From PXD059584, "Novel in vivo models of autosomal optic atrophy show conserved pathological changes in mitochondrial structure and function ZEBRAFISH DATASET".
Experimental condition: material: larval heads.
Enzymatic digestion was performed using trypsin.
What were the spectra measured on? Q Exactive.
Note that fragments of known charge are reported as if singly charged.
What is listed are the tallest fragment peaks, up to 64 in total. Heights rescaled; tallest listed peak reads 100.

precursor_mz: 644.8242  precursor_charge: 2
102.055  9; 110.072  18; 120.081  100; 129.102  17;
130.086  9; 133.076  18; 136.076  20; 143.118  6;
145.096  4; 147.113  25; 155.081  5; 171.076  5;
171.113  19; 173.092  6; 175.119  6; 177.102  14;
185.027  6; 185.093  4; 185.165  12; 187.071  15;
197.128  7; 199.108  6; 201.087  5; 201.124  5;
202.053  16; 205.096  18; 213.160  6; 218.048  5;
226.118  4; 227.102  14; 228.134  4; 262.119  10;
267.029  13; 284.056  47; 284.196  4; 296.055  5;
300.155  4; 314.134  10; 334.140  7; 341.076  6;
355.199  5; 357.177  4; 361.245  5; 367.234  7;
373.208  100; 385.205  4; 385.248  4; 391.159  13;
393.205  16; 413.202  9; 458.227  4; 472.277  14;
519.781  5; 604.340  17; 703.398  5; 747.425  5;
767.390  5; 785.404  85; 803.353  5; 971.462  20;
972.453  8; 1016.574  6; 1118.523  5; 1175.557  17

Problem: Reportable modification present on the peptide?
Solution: Negative.

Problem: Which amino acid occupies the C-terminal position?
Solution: K (lysine).

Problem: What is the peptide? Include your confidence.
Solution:
  IGFGEPSEVPEK: 0.99

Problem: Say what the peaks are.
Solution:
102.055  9 [Imm-E]; 110.072  18 [none]; 120.081  100 [Imm-F]; 129.102  17 [y1-H2O+];
130.086  9 [y1-NH3+]; 133.076  18 [none]; 136.076  20 [none]; 143.118  6 [a2+];
145.096  4 [none]; 147.113  25 [y1+]; 155.081  5 [none]; 171.076  5 [none];
171.113  19 [b2+]; 173.092  6 [none]; 175.119  6 [none]; 177.102  14 [int GF-CO];
185.027  6 [none]; 185.093  4 [int PS]; 185.165  12 [none]; 187.071  15 [int GE];
197.128  7 [int VP]; 199.108  6 [int EP-CO]; 201.087  5 [none]; 201.124  5 [none];
202.053  16 [none]; 205.096  18 [int GF]; 213.160  6 [none]; 218.048  5 [none];
226.118  4 [none]; 227.102  14 [int EP]; 228.134  4 [none]; 262.119  10 [int GFG];
267.029  13 [none]; 284.056  47 [none]; 284.196  4 [none]; 296.055  5 [none];
300.155  4 [none]; 314.134  10 [int EPS]; 334.140  7 [int FGE]; 341.076  6 [none];
355.199  5 [y3-H2O+]; 357.177  4 [none]; 361.245  5 [none]; 367.234  7 [none];
373.208  100 [y3+]; 385.205  4 [none]; 385.248  4 [none]; 391.159  13 [int GFGE];
393.205  16 [y7++]; 413.202  9 [int PSEV]; 458.227  4 [none]; 472.277  14 [y4+];
519.781  5 [none]; 604.340  17 [none]; 703.398  5 [none]; 747.425  5 [none];
767.390  5 [y7-H2O+]; 785.404  85 [y7+]; 803.353  5 [none]; 971.462  20 [y9+];
972.453  8 [none]; 1016.574  6 [none]; 1118.523  5 [none]; 1175.557  17 [y11+]

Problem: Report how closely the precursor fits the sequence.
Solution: m/z calculated: 644.8246. Resulting error: -0.6 ppm.